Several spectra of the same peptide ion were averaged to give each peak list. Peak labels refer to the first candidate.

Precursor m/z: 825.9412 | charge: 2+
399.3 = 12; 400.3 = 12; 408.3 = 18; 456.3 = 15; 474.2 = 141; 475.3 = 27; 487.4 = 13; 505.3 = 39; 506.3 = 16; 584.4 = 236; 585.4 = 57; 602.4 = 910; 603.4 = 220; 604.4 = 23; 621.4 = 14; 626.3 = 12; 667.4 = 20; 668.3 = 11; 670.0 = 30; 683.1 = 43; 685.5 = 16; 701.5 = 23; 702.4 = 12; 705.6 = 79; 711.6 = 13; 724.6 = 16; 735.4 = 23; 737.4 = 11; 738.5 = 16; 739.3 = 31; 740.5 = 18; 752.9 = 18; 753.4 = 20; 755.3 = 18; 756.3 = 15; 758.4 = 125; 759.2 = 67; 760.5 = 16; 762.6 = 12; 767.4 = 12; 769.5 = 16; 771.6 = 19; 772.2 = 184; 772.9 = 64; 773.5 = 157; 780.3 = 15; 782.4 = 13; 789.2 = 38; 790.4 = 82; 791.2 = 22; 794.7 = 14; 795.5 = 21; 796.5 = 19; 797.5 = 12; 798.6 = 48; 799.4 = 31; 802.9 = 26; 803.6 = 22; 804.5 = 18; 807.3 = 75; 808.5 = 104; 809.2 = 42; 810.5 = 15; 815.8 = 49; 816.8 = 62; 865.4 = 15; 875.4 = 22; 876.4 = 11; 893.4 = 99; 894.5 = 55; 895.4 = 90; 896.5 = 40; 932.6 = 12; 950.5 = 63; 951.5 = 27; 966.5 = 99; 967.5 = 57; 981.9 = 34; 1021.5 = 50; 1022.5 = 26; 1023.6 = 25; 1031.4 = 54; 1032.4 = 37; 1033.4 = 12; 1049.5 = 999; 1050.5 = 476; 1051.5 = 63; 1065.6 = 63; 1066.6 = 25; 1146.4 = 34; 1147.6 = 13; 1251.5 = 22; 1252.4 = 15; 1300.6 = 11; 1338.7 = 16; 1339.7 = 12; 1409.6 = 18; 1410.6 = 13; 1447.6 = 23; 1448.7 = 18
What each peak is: {"1049.5": "b10", "602.4": "y6", "1050.5": "b10 M+1", "584.4": "y6-H2O", "603.4": "y6 M+1", "758.4": "y8", "893.4": "b8", "966.5": "y10", "895.4": "y9", "1065.6": "y11", "950.5": "b9", "585.4": "y6-H2O M+1", "967.5": "y10 M+1", "894.5": "b8 M+1", "1021.5": "a10", "896.5": "y9 M+1", "505.3": "y5", "739.3": "b7-NH3", "670.0": "y13++", "951.5": "b9 M+1", "1066.6": "y11 M+1", "701.5": "y7", "1447.6": "b14", "875.4": "b8-H2O", "667.4": "b6-H2O", "1448.7": "b14 M+1", "506.3": "y5 M+1", "702.4": "y7 M+1"}
First choice: LQASWVAHGVPPGFGK
Certainty: 99%
Other candidates: none in contention
Modified residues: none
Calculated mass: 1649.8678 Da
Intensity explained: 63%
Protein match: Dimethylglycine dehydrogenase, mitochondrial (Dmgdh, Q63342)
Location: 313-328
Protein's organism: Rattus norvegicus
Order not fixed by the main ion series: L1-A3, S4-W5, P12-F14, G15-K16

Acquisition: Taxonomy: Rattus norvegicus. Fragmentation by CID. The fragment scans are low resolution (about ±0.5 m/z).